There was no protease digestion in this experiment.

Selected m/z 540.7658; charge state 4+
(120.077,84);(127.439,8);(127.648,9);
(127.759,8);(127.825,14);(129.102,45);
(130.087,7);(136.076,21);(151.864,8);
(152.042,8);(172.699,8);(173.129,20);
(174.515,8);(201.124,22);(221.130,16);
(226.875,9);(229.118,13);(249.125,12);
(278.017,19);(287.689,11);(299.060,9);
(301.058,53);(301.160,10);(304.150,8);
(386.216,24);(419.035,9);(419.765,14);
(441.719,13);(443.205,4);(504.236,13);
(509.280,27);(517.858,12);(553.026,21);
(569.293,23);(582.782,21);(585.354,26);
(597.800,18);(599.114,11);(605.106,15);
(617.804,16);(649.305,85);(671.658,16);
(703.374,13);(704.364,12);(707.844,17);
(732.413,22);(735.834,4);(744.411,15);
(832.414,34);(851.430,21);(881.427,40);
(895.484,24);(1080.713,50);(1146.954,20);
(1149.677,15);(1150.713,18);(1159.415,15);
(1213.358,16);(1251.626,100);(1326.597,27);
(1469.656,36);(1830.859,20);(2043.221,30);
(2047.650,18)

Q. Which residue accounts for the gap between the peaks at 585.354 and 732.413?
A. The interval measures 147.059 and matches phenylalanine (F), residue mass 147.068.

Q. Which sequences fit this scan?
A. FGGRSSGPYGGGGQYFAKPRN
Confidence in the match: very high, 99%

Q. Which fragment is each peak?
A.
136.076,imm(Y)
301.160,int(GRS)
386.216,y3
569.293,y10(2+)
585.354,y5
597.800,y11(2+)
617.804,y12-17(2+)
649.305,b7
671.658,y20(3+)
707.844,y13(2+)
732.413,y6
895.484,y7
1251.626,y12

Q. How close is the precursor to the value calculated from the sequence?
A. The theoretical m/z is 540.7647, which gives an error of +2.0 ppm.

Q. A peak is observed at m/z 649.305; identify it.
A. At m/z 649.305 the ion is b7, which denotes the first 7 residues (FGGRSSG), charge 1+.